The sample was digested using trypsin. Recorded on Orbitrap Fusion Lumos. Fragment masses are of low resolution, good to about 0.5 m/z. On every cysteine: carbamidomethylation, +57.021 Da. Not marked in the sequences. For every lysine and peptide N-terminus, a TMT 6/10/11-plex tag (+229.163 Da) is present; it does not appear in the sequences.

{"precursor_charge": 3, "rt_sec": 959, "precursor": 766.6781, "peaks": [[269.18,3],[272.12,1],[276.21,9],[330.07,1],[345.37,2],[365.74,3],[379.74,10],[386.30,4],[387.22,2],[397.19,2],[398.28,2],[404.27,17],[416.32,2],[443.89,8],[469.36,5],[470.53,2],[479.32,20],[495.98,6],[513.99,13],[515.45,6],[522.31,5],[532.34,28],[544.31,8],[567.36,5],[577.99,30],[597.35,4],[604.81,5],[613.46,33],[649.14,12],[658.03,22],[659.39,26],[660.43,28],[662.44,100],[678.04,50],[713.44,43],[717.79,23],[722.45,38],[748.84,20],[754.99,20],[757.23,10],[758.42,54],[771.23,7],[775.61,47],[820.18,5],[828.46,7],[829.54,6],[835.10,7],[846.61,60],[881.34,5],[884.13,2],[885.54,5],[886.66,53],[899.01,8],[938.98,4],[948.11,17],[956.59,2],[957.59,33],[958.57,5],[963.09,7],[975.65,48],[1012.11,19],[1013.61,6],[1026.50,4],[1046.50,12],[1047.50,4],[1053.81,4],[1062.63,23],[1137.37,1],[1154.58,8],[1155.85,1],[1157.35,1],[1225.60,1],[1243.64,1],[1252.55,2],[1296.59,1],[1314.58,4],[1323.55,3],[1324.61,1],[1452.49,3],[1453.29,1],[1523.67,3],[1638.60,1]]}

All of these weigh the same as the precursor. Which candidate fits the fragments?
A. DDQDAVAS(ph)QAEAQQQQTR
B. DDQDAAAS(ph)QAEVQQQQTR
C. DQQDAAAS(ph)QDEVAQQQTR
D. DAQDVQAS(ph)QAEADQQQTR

Answer: D
Totals of matched b and y ions: 8 for A, 9 for B, 7 for C and 22 for D.

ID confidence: 99%
Peak identities:
* 276.21 = y2
* 345.37 = b1
* 386.30 = y3-H2O
* 398.28 = b2-H2O
* 404.27 = y3
* 416.32 = b2
* 479.32 = b7++ or y8-H2O++
* 513.99 = b8-H3PO4++
* 532.34 = y4
* 544.31 = b3
* 577.99 = b9-H3PO4++
* 613.46 = b10-H3PO4++
* 658.03 = y12-H3PO4++
* 659.39 = b4
* 660.43 = y5
* 662.44 = b10++
* 678.04 = b11-H3PO4++
* 713.44 = b12-H3PO4++
* 717.79 = b11-H2O++
* 758.42 = b5
* 775.61 = y6
* 828.46 = y7-H2O
* 835.10 = b14-H3PO4++
* 846.61 = y7
* 884.13 = b14++
* 886.66 = b6
* 899.01 = b15-H3PO4++
* 938.98 = b15-H2O++
* 948.11 = b15++
* 957.59 = b7
* 963.09 = b16-H3PO4++
* 975.65 = y8
* 1012.11 = b16++
* 1013.61 = b17-H3PO4++
* 1026.50 = b8-H3PO4
* 1046.50 = y9
* 1047.50 = y9 13C
* 1062.63 = b17++
* 1154.58 = b9-H3PO4
* 1225.60 = b10-H3PO4
* 1243.64 = y11-H3PO4
* 1252.55 = b9